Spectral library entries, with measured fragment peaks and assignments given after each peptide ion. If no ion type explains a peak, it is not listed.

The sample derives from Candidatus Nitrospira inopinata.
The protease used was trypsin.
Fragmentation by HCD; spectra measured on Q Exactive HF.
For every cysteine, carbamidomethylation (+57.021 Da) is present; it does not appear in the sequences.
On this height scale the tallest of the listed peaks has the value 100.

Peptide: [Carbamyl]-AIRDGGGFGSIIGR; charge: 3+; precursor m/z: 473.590
112.087   2% R-NH3 immonium;
115.051   5% b1;
117.066   2% internal-GS-CO;
120.081   100% F immonium;
145.061   3% internal-GS;
158.093   4% y1-NH3;
173.129   10% internal-SI-CO;
175.119   17% y1;
199.181   4% internal-II-CO;
201.124   3% internal-SI;
215.114   7% y2-NH3;
227.176   2% internal-II;
228.135   3% b2;
229.658   4% y4^2+;
232.141   22% y2;
240.135   7% internal-GSI-H2O;
258.146   3% internal-GSI;
292.680   5% y6-H2O^2+;
328.199   5% y3-NH3;
345.225   59% y3;
384.236   3% b3;
458.309   22% y4;
499.264   2% b4;
545.342   18% y5;
556.285   4% b5;
584.352   11% y6-H2O;
596.321   4% y12^2+;
602.363   45% y6;
613.307   6% b6;
642.333   9% a7;
643.854   2% y13-H2O^2+;
652.859   6% y13^2+;
653.302   6% b7-NH3;
670.328   63% b7;
749.434   2% y7;
789.402   9% a8;
817.395   8% b8;
874.418   9% b9;
933.453   3% a10;
943.439   7% b10-H2O;
961.449   6% b10
Posterior probability: 0.90